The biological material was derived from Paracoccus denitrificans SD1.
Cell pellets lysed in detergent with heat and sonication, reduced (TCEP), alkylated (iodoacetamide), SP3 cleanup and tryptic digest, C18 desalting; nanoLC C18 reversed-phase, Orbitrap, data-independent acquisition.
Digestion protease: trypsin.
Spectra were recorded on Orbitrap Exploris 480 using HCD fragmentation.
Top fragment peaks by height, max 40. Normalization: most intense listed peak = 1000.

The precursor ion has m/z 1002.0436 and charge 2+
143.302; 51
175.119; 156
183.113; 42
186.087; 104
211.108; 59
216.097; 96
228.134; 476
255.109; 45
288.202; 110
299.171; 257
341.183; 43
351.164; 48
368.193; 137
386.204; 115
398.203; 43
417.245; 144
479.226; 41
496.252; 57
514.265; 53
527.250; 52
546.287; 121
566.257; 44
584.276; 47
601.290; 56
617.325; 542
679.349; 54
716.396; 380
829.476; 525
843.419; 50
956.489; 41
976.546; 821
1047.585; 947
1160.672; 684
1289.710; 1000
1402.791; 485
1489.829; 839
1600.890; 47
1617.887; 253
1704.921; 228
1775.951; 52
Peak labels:
175.119: y1
288.202: y2
417.245: y3
546.287: y4
617.325: y5
716.396: y6
829.476: y7
976.546: y8
1047.585: y9
1160.672: y10
1289.710: y11
1402.791: y12
1489.829: y13
1617.887: y14
1704.921: y15
1775.951: y16
228.134: b2
299.171: b3
386.204: b4
514.265: b5
601.290: b6
843.419: b8
211.108: b2-NH3
368.193: b4-H2O
496.252: b5-H2O
186.087: internal NA
216.097: internal SQ
Possible identities:
1. LNASQSLELAFLVAEELR, 0.99
Mods: none | Precursor error: -0.4 ppm | Intensity explained: 94% | Bonds covered: 16 of 17 | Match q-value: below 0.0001 | Order not shown by the fragments: L1-N2